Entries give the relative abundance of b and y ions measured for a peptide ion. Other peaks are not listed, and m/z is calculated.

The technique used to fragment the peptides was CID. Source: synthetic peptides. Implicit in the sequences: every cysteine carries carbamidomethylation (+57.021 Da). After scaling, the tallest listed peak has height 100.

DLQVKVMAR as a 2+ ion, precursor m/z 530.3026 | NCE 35
175.119 | 4 [y1] / 229.118 | 15 [b2] / 246.156 | 9 [y2] / 352.218 | 1 [y6²⁺] / 357.177 | 41 [b3] / 377.197 | 23 [y3] / 407.728 | 72 [b7²⁺] / 416.247 | 22 [y7²⁺] / 456.245 | 19 [b4] / 472.789 | 100 [y8²⁺] /
476.265 | 58 [y4] / 584.340 | 2 [b5] / 604.360 | 77 [y5] / 683.409 | 9 [b6] / 703.428 | 69 [y6] / 814.449 | 8 [b7] / 831.487 | 19 [y7] / 885.486 | 4 [b8]

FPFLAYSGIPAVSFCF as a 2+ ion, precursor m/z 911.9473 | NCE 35
326.117 | 10 [y2] / 392.197 | 4 [b3] / 473.185 | 12 [y3] / 505.281 | 9 [b4] / 560.217 | 18 [y4] / 576.318 | 6 [b5] / 659.286 | 12 [y5] / 730.323 | 4 [y6] / 739.381 | 9 [b6] / 826.413 | 18 [b7] /
827.376 | 87 [y7] / 883.435 | 100 [b8] / 940.460 | 3 [y8] / 996.519 | 65 [b9] / 997.481 | 24 [y9] / 1084.513 | 5 [y10] / 1093.572 | 1 [b10] / 1164.609 | 7 [b11] / 1247.577 | 5 [y11] / 1263.677 | 38 [b12] /
1318.614 | 3 [y12] / 1350.709 | 5 [b13] / 1431.698 | 1 [y13] / 1497.778 | 9 [b14] / 1578.766 | 2 [y14]

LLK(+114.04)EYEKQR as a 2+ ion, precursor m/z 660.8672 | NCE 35
227.175 | 1 [b2] / 303.178 | 8 [y2] / 431.272 | 27 [y3] / 469.313 | 24 [b3] / 547.783 | 100 [y7²⁺] / 560.315 | 17 [y4] / 573.811 | 1 [b8²⁺] / 598.356 | 7 [b4] / 604.325 | 49 [y8²⁺] / 723.378 | 31 [y5] /
761.419 | 4 [b5] / 852.421 | 49 [y6] / 890.462 | 14 [b6] / 1018.557 | 4 [b7] / 1094.559 | 16 [y7] / 1146.615 | 5 [b8]

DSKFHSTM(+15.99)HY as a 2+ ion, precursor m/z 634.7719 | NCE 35
319.140 | 10 [y2] / 331.161 | 4 [b3] / 402.188 | 2 [b7²⁺] / 466.175 | 4 [y3] / 469.695 | 2 [y7²⁺] / 478.230 | 15 [b4] / 533.742 | 13 [y8²⁺] / 544.235 | 52 [b9²⁺] / 567.223 | 9 [y4] / 577.258 | 100 [y9²⁺] /
615.289 | 21 [b5] / 654.255 | 24 [y5] / 702.321 | 6 [b6] / 791.314 | 35 [y6] / 803.368 | 4 [b7] / 938.383 | 31 [y7] / 950.404 | 10 [b8] / 1087.463 | 2 [b9]

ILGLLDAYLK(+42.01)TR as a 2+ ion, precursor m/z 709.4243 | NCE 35
227.175 | 6 [b2] / 276.167 | 16 [y2] / 284.197 | 21 [b3] / 397.281 | 27 [b4] / 446.272 | 48 [y3] / 510.365 | 21 [b5] / 511.287 | 4 [y8²⁺] / 559.356 | 44 [y4] / 596.340 | 9 [y10²⁺] / 625.392 | 13 [b6] /
652.882 | 9 [y11²⁺] / 696.429 | 16 [b7] / 722.420 | 50 [y5] / 793.457 | 34 [y6] / 859.492 | 28 [b8] / 908.484 | 100 [y7] / 972.576 | 25 [b9] / 1021.568 | 79 [y8] / 1134.652 | 5 [y9] / 1142.682 | 23 [b10] /
1191.673 | 42 [y10] / 1243.730 | 6 [b11]

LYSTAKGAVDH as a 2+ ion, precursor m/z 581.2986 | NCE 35
249.619 | 2 [y5²⁺] / 271.104 | 4 [y2] / 277.155 | 6 [b2] / 364.187 | 2 [b3] / 370.172 | 3 [y3] / 396.716 | 2 [b8²⁺] / 399.709 | 2 [y8²⁺] / 441.209 | 3 [y4] / 443.225 | 28 [y9²⁺] / 465.234 | 9 [b4] /
498.231 | 14 [y5] / 503.764 | 6 [b10²⁺] / 524.757 | 28 [y10²⁺] / 536.271 | 33 [b5] / 626.326 | 6 [y6] / 664.366 | 2 [b6] / 697.363 | 6 [y7] / 721.388 | 2 [b7] / 792.425 | 4 [b8] / 798.410 | 9 [y8] /
885.442 | 29 [y9] / 891.493 | 8 [b9] / 1006.520 | 100 [b10]

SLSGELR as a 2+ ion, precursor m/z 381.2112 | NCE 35
175.119 | 35 [y1] / 201.123 | 2 [b2] / 288.203 | 46 [y2] / 337.695 | 5 [y6²⁺] / 345.177 | 1 [b4] / 474.267 | 97 [y4] / 587.304 | 100 [b6] / 674.383 | 2 [y6]

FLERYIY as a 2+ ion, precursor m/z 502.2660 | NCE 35
182.081 | 41 [y1] / 261.160 | 16 [b2] / 295.165 | 8 [y2] / 355.187 | 4 [b5²⁺] / 372.190 | 2 [y5²⁺] / 390.202 | 3 [b3] / 411.729 | 38 [b6²⁺] / 428.732 | 7 [y6²⁺] / 458.229 | 7 [y3] / 546.303 | 3 [b4] /
614.330 | 6 [y4] / 709.367 | 10 [b5] / 743.372 | 42 [y5] / 822.451 | 100 [b6] / 856.456 | 1 [y6]

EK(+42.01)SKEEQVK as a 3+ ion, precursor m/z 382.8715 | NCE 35
147.113 | 8 [y1] / 246.181 | 5 [y2] / 252.145 | 1 [y4²⁺] / 258.145 | 2 [b4²⁺] / 300.155 | 7 [b2] / 316.666 | 5 [y5²⁺] / 322.666 | 1 [b5²⁺] / 374.240 | 14 [y3] / 380.714 | 13 [y6²⁺] / 387.187 | 2 [b3] /
424.230 | 100 [y7²⁺] / 451.217 | 2 [b7²⁺] / 500.751 | 2 [b8²⁺] / 503.282 | 12 [y4] / 509.282 | 4 [y8²⁺] / 632.325 | 8 [y5]

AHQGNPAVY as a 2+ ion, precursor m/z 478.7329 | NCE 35
182.081 | 16 [y1] / 281.150 | 9 [y2] / 338.662 | 8 [b7²⁺] / 388.196 | 100 [b8²⁺] / 449.239 | 6 [y4] / 508.226 | 6 [b5] / 676.316 | 17 [b7] / 775.385 | 32 [b8]